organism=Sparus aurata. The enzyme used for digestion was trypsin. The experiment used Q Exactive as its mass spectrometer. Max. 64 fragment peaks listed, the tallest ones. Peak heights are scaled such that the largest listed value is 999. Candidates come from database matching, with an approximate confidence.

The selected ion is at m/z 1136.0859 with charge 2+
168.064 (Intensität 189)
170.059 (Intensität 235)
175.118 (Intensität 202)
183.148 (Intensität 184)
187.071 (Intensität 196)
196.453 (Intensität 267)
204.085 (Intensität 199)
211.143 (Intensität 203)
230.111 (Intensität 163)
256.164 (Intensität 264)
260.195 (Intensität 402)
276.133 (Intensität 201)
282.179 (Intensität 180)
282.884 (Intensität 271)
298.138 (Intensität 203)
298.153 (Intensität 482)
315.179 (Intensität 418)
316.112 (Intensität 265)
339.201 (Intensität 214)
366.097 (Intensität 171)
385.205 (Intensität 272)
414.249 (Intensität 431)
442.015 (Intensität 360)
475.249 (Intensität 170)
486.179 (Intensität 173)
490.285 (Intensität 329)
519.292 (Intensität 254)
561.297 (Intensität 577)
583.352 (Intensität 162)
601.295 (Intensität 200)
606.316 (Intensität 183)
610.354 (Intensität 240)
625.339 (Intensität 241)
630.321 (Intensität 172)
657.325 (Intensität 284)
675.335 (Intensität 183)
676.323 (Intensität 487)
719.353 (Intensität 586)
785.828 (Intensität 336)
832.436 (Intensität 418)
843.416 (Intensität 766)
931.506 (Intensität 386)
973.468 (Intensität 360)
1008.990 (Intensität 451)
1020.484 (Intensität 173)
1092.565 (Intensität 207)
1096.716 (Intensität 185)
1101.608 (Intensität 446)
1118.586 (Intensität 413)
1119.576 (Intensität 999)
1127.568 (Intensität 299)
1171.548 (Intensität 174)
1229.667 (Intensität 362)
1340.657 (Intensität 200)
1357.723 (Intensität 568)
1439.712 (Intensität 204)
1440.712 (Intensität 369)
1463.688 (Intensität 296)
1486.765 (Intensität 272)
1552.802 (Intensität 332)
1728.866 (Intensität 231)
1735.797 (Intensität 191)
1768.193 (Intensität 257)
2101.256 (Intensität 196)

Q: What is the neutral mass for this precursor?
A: 2270.157 Da, which is the difference m/z − 1.00728 multiplied by 2.

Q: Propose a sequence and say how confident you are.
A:
#1 WKVENQEGAQGLVINDTELK (confidence 99%)

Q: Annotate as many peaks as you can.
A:
260.195  y2
490.285  y4
719.353  y6
832.436  y7
931.506  y8
1101.608  y10
1229.667  y11
1357.723  y13
1486.765  y14
1728.866  y16
315.179  b2
414.249  b3
657.325  b5
1340.657  b12
1439.712  b13
1552.802  b14
298.153  b2-17
1127.568  prec-17(2+)

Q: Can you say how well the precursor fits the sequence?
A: Compared with the calculated m/z (1136.0844), the error amounts to +1.3 ppm.